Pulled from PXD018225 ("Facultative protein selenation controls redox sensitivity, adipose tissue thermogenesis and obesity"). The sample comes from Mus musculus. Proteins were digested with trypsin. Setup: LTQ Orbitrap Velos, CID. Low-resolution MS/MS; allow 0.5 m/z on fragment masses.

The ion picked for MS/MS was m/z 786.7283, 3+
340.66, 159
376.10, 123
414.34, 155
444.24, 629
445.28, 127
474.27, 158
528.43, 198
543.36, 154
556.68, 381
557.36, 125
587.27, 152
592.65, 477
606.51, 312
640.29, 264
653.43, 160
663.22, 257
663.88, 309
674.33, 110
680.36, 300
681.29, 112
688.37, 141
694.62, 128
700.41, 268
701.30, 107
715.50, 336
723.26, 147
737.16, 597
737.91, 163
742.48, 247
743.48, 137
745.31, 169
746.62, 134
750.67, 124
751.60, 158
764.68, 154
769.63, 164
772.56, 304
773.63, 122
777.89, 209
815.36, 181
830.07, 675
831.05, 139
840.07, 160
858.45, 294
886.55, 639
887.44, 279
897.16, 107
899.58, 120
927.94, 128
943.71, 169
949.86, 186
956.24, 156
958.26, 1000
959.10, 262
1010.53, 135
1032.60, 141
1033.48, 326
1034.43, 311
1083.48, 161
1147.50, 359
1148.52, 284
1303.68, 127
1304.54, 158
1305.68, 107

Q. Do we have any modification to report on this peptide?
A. Yes: a TMT 6/10/11-plex tag on the N-terminus, N-ethylmaleimide on C6 and N-ethylmaleimide on C16.

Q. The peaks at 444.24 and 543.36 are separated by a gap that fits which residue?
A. Gap of 99.12 observed, consistent with residue mass 99.07 for valine (V).

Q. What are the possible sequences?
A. [TMT6plex]-VDVHFC[Nethylmaleimide]GVNFADILAC[Nethylmaleimide]R (0.99)

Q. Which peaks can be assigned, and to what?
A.
340.66,b4^2
414.34,b5^2
444.24,b2
445.28,b2 iso1
474.27,y3
528.43,b6^2
543.36,b3
556.68,b7^2
587.27,y4
606.51,b8^2
663.22,b9^2
680.36,b4
681.29,b4 iso1
700.41,y5
701.30,y5 iso1
737.16,b10^2
772.56,b11^2
815.36,y6
830.07,b12^2
840.07,y13^2
886.55,b13^2 or y7
958.26,y15^2
1033.48,y8
1083.48,b16-H2O^2
1147.50,y9
1148.52,y9 iso1
1303.68,y11

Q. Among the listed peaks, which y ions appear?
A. y3, y4, y5, y6, y8, y9, y11, y13 and y15.

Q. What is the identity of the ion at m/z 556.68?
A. The peak at m/z 556.68 is assigned to b7^2, which represents the first 7 residues (VDVHFCG), charge 2+.

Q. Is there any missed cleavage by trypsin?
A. The peptide contains none.

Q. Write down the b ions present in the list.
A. b2, b3, b4, b5, b6, b7, b8, b9, b10, b11 and b12.